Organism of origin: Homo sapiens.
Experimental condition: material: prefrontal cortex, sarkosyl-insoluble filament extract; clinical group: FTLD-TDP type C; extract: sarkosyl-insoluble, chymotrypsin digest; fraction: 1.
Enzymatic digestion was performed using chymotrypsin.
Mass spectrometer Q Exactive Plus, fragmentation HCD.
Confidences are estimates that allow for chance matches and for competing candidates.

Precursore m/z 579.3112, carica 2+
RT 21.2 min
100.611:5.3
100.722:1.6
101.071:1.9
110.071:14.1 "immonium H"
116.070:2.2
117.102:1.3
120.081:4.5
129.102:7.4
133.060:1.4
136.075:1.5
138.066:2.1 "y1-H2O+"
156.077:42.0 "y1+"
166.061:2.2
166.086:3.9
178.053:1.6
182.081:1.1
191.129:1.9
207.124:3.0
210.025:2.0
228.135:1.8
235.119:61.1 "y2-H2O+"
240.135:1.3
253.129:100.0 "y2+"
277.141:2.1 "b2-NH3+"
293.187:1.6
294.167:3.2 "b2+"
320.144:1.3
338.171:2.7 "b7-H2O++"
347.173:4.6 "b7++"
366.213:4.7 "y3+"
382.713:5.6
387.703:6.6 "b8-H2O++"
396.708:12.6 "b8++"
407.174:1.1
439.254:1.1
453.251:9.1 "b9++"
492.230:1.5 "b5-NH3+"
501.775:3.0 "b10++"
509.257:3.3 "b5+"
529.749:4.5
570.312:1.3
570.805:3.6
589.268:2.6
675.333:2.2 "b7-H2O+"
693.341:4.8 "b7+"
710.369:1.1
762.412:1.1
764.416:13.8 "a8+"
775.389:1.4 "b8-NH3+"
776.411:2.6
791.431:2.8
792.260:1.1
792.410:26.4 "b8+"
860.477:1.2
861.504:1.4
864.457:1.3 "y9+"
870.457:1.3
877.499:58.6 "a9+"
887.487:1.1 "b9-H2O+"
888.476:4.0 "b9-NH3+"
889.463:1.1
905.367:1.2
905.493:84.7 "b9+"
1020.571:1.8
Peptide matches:
#1 HRSGAPSVLPH - 99%
PTMs: none; Calculated mass: 1156.6101 Da; Precursor mass error: -2.0 ppm; Share of listed intensity explained: 85%; Species: Homo sapiens